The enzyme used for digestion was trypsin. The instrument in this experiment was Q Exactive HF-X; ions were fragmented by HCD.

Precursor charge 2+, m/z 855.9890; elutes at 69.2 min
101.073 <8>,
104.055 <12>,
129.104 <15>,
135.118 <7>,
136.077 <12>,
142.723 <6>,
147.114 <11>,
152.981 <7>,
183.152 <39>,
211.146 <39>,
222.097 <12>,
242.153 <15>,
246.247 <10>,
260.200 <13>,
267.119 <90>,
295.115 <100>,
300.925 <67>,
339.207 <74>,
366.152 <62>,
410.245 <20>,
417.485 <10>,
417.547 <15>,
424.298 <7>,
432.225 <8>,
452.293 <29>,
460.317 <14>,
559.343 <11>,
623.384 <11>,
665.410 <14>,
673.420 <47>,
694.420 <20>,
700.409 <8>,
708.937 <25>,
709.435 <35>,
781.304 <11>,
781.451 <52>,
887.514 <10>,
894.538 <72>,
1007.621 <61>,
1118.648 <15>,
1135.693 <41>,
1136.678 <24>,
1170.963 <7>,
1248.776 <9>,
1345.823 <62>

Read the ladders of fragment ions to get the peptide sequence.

At charge 2+, a precursor m/z of 855.9890 gives a neutral mass of 1709.963 Da.

y ions in order from the C-terminus, measured from water plus a proton (19.018):
y1 147.114: +128.096 = K
y2 260.200: +113.086 = L/I
y4 460.317: +200.117 = a gap that could be L/I + S, or T + V
y5 623.384: +163.067 = Y
y6 694.420: +71.036 = A
y7 781.451: +87.031 = S
y8 894.538: +113.087 = L/I
y9 1007.621: +113.083 = L/I
y10 1135.693: +128.072 = Q
y11 1248.776: +113.083 = L/I
y12 1345.823: +97.047 = P
Final y -> MH+: 365.15 = residues left unassigned

Here is the b series, read from the N-terminus and starting from a proton (1.007):
b2 295.115: +294.108 = a gap that could be F + M(+15.99), or M + Y
b3 366.152: +71.037 = A

The steps fix [294.108 Da]APLQLLSAY[200.117 Da]LK, where a mass stands for residues that they leave open. Any L could be I.

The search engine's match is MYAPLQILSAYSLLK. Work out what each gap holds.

- MY: calculated 294.104, observed 294.108
- SL: calculated 200.116, observed 200.117
The whole peptide comes to 1709.943 Da, against 1709.963 measured.

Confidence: 99%
Peaks accounted for:
101.07: immonium Q
104.06: immonium M
129.10: y1-H2O
136.08: immonium Y
147.11: y1
183.15: internal PL-CO
211.15: internal PL
242.15: internal LQ
260.20: y2
267.12: a2
295.12: b2
339.21: internal PLQ
366.15: b3
410.25: internal APLQ
452.29: internal PLQI
460.32: y4
559.34: y10-H2O++
623.38: y5
673.42: y12++
694.42: y6
708.94: y13++
709.44: y13++ isotope
781.45: y7
894.54: y8
1007.62: y9
1118.65: y10-NH3
1135.69: y10
1248.78: y11
1345.82: y12